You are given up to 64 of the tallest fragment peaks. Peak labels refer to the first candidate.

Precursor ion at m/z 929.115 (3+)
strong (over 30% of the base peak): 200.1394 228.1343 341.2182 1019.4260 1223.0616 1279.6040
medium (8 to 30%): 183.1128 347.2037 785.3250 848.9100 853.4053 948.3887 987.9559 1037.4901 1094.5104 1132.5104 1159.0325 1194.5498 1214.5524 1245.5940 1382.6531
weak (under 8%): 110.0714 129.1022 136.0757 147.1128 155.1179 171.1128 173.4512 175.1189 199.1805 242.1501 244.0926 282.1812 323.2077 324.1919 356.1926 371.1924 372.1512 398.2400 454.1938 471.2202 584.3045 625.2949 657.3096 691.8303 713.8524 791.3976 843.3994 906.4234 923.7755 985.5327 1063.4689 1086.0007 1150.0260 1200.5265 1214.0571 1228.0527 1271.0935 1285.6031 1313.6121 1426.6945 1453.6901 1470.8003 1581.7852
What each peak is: 175.1189 y1 +R; 347.2037 y3 +AT; 625.2949 y5 +YD; 785.3250 y6 +C(+57.02); 948.3887 y7 +Y; 1019.4260 y8 +A; 1132.5104 y9 +I; 1245.5940 y10 +L; 1382.6531 y11 +H; 691.8303 y11²⁺; 1453.6901 y12 +A; 1581.7852 y13 +K; 791.3976 y13²⁺; 848.9100 y14²⁺ +D; 906.4234 y15²⁺ +D; 987.9559 y16²⁺ +Y; 1037.4901 y17²⁺ +V; 1094.5104 y18²⁺ +N; 1159.0325 y19²⁺ +E; 1194.5498 y20²⁺ +A; 1223.0616 y21²⁺ +G; 1279.6040 y22²⁺ +I; 853.4053 y22³⁺; 228.1343 b2 +NL; 341.2182 b3 +I; 398.2400 b4 +G; 1086.0007 y18-NH3²⁺; 1150.0260 y19-H2O²⁺; 1214.0571 y21-H2O²⁺; 1214.5524 y21-NH3²⁺; 1271.0935 y22-NH3²⁺; 323.2077 b3-H2O; 324.1919 b3-NH3; 200.1394 a2; 171.1128 internal IG; 242.1501 internal IGA; 244.0926 internal EN; 371.1924 internal IGAE; 372.1512 internal GAEN; 110.0714 immonium H; 136.0757 immonium Y
Sequences that fit:
1. NLIGAENVYDDKAHLIAYC(+57.02)YDATR	confident, 99%
Modifications: carbamidomethylation on C19 | Calculated mass: 2784.3177 Da | Share of listed intensity explained: 87% | From protein: (S)-2-hydroxy-acid oxidase (SMUL_2229, A0AA86E363) | Location: 11-34 | Species: Sulfurospirillum multivorans | Measured neutral mass: 2784.323 Da | Stretches of unproven order: N1-L2, Y20-D21, A22-T23

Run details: The study covers Sulfurospirillum multivorans and Sulfurospirillum cavolei NBRC 109482. Conditions of this sample: material: cells; extract: crude extract, short SDS gel cleanup. Proteins were digested with trypsin. Spectra were recorded on Orbitrap Fusion using HCD fragmentation.